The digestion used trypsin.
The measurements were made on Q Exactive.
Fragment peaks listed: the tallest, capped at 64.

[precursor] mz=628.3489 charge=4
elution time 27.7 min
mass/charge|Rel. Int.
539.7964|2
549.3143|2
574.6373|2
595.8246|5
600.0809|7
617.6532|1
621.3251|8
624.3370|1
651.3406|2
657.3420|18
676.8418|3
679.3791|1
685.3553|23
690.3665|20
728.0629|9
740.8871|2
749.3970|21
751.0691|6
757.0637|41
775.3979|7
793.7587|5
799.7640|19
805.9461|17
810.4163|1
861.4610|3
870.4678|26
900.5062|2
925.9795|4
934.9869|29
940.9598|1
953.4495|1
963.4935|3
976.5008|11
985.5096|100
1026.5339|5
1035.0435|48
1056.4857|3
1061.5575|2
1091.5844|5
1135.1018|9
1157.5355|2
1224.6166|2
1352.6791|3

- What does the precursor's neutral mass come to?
  2509.366 Da. Working: subtract the proton mass 1.00728 from the m/z, then multiply by 4.

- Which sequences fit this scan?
  #1 IKSLVTEELKQYFRPEFLNR 99%

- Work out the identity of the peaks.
  549.31: y4, 539.80: y8^2+, 621.33: y9^2+, 685.36: y10^2+, 749.40: y11^2+, 805.95: y12^2+, 870.47: y13^2+, 934.99: y14^2+, 985.51: y15^2+, 657.34: y15^3+, 1035.04: y16^2+, 690.37: y16^3+, 1091.58: y17^2+, 728.06: y17^3+, 1135.10: y18^2+, 757.06: y18^3+, 799.76: y19^3+, 600.08: y19^4+, 900.51: b8, 1061.56: y8-NH3, 1224.62: y9-NH3, 1352.68: y10-NH3, 676.84: y10-NH3^2+, 740.89: y11-NH3^2+, 861.46: y13-H2O^2+, 925.98: y14-H2O^2+, 976.50: y15-H2O^2+, 1026.53: y16-NH3^2+